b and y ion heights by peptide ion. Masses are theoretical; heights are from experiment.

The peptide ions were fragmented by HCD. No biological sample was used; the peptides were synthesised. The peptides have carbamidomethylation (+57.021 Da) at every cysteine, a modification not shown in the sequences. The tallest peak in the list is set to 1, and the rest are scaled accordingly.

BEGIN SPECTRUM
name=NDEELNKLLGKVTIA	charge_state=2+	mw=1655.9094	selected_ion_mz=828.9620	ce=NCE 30
M/Z & Height & ion \\
203.14 & 0.360 & y2 \\
230.08 & 0.870 & b2 \\
304.19 & 0.140 & y3 \\
359.12 & 0.780 & b3 \\
403.26 & 0.070 & y4 \\
488.16 & 1.000 & b4 \\
531.35 & 0.130 & y5 \\
588.37 & 0.460 & y6 \\
601.25 & 0.320 & b5 \\
627.84 & 0.120 & b11(2+) \\
649.91 & 0.090 & y12(2+) \\
677.37 & 0.660 & b12(2+) \\
701.46 & 0.260 & y7 \\
714.43 & 0.290 & y13(2+) \\
715.29 & 0.220 & b6 \\
727.90 & 0.740 & b13(2+) \\
784.44 & 0.300 & b14(2+) \\
814.54 & 0.150 & y8 \\
843.38 & 0.130 & b7 \\
942.63 & 0.130 & y9 \\
956.47 & 0.540 & b8 \\
1056.68 & 0.240 & y10 \\
1069.55 & 0.720 & b9 \\
1126.57 & 0.230 & b10 \\
1169.76 & 0.110 & y11 \\
1254.67 & 0.220 & b11 \\
1353.74 & 0.170 & b12 \\
END SPECTRUM

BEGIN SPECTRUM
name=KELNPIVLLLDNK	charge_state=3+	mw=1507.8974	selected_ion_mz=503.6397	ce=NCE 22
M/Z & Height & ion \\
261.16 & 0.102 & y2 \\
291.67 & 0.261 & b5(2+) \\
301.68 & 0.068 & y5(2+) \\
348.21 & 0.489 & b6(2+) \\
358.22 & 0.125 & y6(2+) \\
376.18 & 0.170 & y3 \\
397.74 & 0.386 & b7(2+) \\
407.76 & 0.080 & y7(2+) \\
454.28 & 0.239 & b8(2+) \\
485.27 & 0.443 & b4 \\
489.27 & 0.568 & y4 \\
510.83 & 0.114 & b9(2+) \\
512.82 & 0.023 & y9(2+) \\
582.32 & 0.364 & b5 \\
602.35 & 0.591 & y5 \\
695.41 & 0.409 & b6 \\
715.43 & 0.648 & y6 \\
794.48 & 0.409 & b7 \\
814.50 & 1.000 & y7 \\
907.56 & 0.193 & b8 \\
1020.65 & 0.045 & b9 \\
END SPECTRUM

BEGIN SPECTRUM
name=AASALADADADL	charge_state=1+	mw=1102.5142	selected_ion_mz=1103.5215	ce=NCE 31
M/Z & Height & ion \\
143.08 & 0.150 & b2 \\
230.11 & 0.240 & b3 \\
301.15 & 0.810 & b4 \\
414.23 & 1.000 & b5 \\
485.27 & 0.380 & b6 \\
600.30 & 0.420 & b7 \\
671.34 & 0.230 & b8 \\
690.29 & 0.070 & y7 \\
786.36 & 0.190 & b9 \\
END SPECTRUM

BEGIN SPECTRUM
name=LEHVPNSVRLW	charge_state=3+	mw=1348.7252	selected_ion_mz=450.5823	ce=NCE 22
M/Z & Height & ion \\
205.10 & 0.200 & y1 \\
240.13 & 0.020 & b4(2+) \\
243.13 & 0.050 & b2 \\
287.18 & 0.040 & y4(2+) \\
288.66 & 0.040 & b5(2+) \\
318.18 & 0.060 & y2 \\
330.70 & 0.180 & y5(2+) \\
345.68 & 0.410 & b6(2+) \\
380.19 & 0.480 & b3 \\
389.20 & 0.180 & b7(2+) \\
436.24 & 0.420 & y7(2+) \\
438.73 & 0.020 & b8(2+) \\
474.28 & 1.000 & y3 \\
479.26 & 0.550 & b4 \\
485.78 & 0.020 & y8(2+) \\
516.78 & 0.130 & b9(2+) \\
554.31 & 0.090 & y9(2+) \\
573.35 & 0.690 & y4 \\
576.31 & 0.050 & b5 \\
618.83 & 0.250 & y10(2+) \\
660.38 & 0.810 & y5 \\
690.36 & 0.160 & b6 \\
774.43 & 0.180 & y6 \\
777.39 & 0.170 & b7 \\
871.48 & 0.120 & y7 \\
970.55 & 0.010 & y8 \\
END SPECTRUM

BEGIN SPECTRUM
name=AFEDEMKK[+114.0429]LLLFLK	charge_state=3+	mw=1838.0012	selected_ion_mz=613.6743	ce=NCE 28
M/Z & Height & ion \\
147.11 & 0.030 & y1 \\
219.11 & 0.220 & b2 \\
260.20 & 0.030 & y2 \\
348.16 & 0.030 & b3 \\
407.27 & 0.040 & y3 \\
463.18 & 0.010 & b4 \\
494.83 & 0.010 & y7(2+) \\
520.35 & 0.060 & y4 \\
547.25 & 0.020 & b8(2+) \\
558.88 & 0.030 & y8(2+) \\
603.79 & 0.010 & b9(2+) \\
624.40 & 0.050 & y9(2+) \\
633.43 & 0.080 & y5 \\
660.34 & 0.010 & b10(2+) \\
688.92 & 0.070 & y10(2+) \\
746.43 & 0.290 & y11(2+) \\
810.96 & 1.000 & y12(2+) \\
884.49 & 0.140 & y13(2+) \\
988.66 & 0.020 & y7 \\
END SPECTRUM

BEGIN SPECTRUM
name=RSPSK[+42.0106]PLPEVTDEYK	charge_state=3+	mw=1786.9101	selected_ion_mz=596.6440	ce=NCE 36
M/Z & Height & ion \\
147.11 & 0.050 & y1 \\
244.14 & 0.020 & b2 \\
299.67 & 0.090 & b5(2+) \\
310.18 & 0.120 & y2 \\
348.20 & 0.070 & b6(2+) \\
428.23 & 0.060 & b4 \\
439.22 & 0.040 & y3 \\
490.73 & 0.130 & y8(2+) \\
554.25 & 0.060 & y4 \\
598.33 & 1.000 & b5 \\
655.29 & 0.120 & y5 \\
754.36 & 0.170 & y6 \\
808.47 & 0.140 & b7 \\
883.40 & 0.090 & y7 \\
980.46 & 0.660 & y8 \\
1034.56 & 0.010 & b9 \\
1190.59 & 0.040 & y10 \\
END SPECTRUM

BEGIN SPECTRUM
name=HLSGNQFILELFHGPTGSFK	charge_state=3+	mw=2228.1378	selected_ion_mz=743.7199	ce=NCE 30
M/Z & Height & ion \\
147.11 & 0.196 & y1 \\
251.15 & 1.000 & b2 \\
294.18 & 0.118 & y2 \\
319.16 & 0.078 & b6(2+) \\
338.18 & 0.059 & b3 \\
381.21 & 0.059 & y3 \\
392.69 & 0.196 & b7(2+) \\
415.71 & 0.274 & y8(2+) \\
438.23 & 0.039 & y4 \\
449.23 & 0.274 & b8(2+) \\
489.25 & 0.098 & y9(2+) \\
505.77 & 0.137 & b9(2+) \\
509.25 & 0.039 & b5 \\
545.79 & 0.098 & y10(2+) \\
570.30 & 0.118 & b10(2+) \\
610.31 & 0.078 & y11(2+) \\
626.84 & 0.059 & b11(2+) \\
636.34 & 0.216 & y6 \\
637.31 & 0.412 & b6 \\
666.85 & 0.098 & y12(2+) \\
693.36 & 0.882 & y7 \\
723.39 & 0.020 & y13(2+) \\
768.90 & 0.098 & b13(2+) \\
784.37 & 0.412 & b7 \\
796.93 & 0.039 & y14(2+) \\
797.41 & 0.118 & b14(2+) \\
830.42 & 0.549 & y8 \\
897.46 & 0.451 & b8 \\
917.98 & 0.020 & y16(2+) \\
924.97 & 0.020 & b17(2+) \\
946.49 & 0.137 & y17(2+) \\
968.49 & 0.059 & b18(2+) \\
977.48 & 0.451 & y9 \\
990.00 & 0.765 & y18(2+) \\
1010.54 & 0.098 & b9 \\
1042.02 & 0.020 & b19(2+) \\
1046.55 & 0.216 & y19(2+) \\
1090.57 & 0.255 & y10 \\
1139.58 & 0.255 & b10 \\
1219.61 & 0.274 & y11 \\
1252.67 & 0.118 & b11 \\
1332.69 & 0.333 & y12 \\
1399.74 & 0.157 & b12 \\
1445.78 & 0.078 & y13 \\
1592.85 & 0.039 & y14 \\
END SPECTRUM

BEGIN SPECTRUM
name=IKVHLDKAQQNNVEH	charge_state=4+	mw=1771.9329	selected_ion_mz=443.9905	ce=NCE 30
M/Z & Height & ion \\
156.08 & 1.000 & y1 \\
239.66 & 0.050 & b4(2+) \\
242.19 & 0.070 & b2 \\
249.62 & 0.010 & y4(2+) \\
285.12 & 0.230 & y2 \\
341.25 & 0.020 & b3 \\
353.72 & 0.020 & b6(2+) \\
384.19 & 0.140 & y3 \\
387.90 & 0.020 & b10(3+) \\
463.92 & 0.020 & b12(3+) \\
478.24 & 0.450 & y12(3+) \\
478.31 & 0.140 & b4 \\
498.23 & 0.210 & y4 \\
511.26 & 0.200 & y13(3+) \\
517.31 & 0.080 & b9(2+) \\
534.27 & 0.030 & y9(2+) \\
553.96 & 0.690 & y14(3+) \\
581.34 & 0.060 & b10(2+) \\
591.40 & 0.020 & b5 \\
591.78 & 0.160 & y10(2+) \\
612.27 & 0.130 & y5 \\
638.36 & 0.060 & b11(2+) \\
648.32 & 0.200 & y11(2+) \\
695.38 & 0.110 & b12(2+) \\
706.42 & 0.030 & b6 \\
716.85 & 0.170 & y12(2+) \\
740.33 & 0.030 & y6 \\
766.38 & 0.060 & y13(2+) \\
868.39 & 0.020 & y7 \\
939.43 & 0.030 & y8 \\
END SPECTRUM